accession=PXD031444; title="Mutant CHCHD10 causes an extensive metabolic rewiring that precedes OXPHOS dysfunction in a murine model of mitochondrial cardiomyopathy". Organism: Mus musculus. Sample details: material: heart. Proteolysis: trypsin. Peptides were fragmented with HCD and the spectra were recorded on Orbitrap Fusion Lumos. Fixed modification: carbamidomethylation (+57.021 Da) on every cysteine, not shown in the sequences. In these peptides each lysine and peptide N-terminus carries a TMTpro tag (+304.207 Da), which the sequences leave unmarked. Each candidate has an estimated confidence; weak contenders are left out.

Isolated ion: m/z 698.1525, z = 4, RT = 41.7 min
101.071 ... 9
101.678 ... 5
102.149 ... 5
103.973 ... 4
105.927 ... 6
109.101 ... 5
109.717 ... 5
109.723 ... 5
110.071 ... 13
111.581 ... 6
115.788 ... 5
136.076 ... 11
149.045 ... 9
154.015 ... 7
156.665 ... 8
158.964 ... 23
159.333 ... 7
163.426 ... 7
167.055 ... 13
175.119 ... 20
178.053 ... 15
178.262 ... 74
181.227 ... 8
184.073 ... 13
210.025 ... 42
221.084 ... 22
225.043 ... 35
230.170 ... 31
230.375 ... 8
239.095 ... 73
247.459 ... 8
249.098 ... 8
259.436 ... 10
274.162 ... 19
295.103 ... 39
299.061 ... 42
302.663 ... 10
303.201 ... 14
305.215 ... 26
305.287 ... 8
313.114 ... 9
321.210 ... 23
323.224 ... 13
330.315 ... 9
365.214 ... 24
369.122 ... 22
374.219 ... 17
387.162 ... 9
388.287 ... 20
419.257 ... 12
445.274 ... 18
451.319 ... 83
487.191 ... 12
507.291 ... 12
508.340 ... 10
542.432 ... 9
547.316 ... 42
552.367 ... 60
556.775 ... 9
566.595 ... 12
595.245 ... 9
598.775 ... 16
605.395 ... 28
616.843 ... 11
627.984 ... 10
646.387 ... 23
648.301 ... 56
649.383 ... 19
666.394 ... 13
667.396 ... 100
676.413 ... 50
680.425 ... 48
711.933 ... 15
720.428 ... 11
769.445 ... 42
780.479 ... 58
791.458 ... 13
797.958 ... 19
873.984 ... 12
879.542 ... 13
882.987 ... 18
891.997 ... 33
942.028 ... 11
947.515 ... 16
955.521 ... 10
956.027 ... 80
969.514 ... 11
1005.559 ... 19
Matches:
1) NQVTATKADGSTQVIDTK: secure, 99%
Modifications: only the fixed ones | Formula: C101[13C]21H208N26[15N]6O40 | Monoisotopic mass: 2788.5752 Da | Mass error: +2.0 ppm | Intensity explained: 41% | Protein: Dihydrolipoyl dehydrogenase, mitochondrial (Dld, O08749) | Observed mass: 2788.581 Da | Residues the ladder does not order: T4-K7, S11-T12
Matched peaks:
  451.319 y1 +K
  552.367 y2 +T
  667.396 y3 +D
  780.479 y4 +I
  879.542 y5 +V
  419.257 b1 +N
  547.316 b2 +Q
  646.387 b3 +V
  676.413 b7++
  711.933 b8++ +A
  769.445 b9++ +D
  797.958 b10++ +G
  891.997 b12++ +ST
  956.027 b13++ +Q
  1005.559 b14++ +V
  649.383 y3-H2O
  882.987 b12-H2O++
  947.515 b13-NH3++
  605.395 int ATK
  101.071 Imm-Q
  305.215 tag ion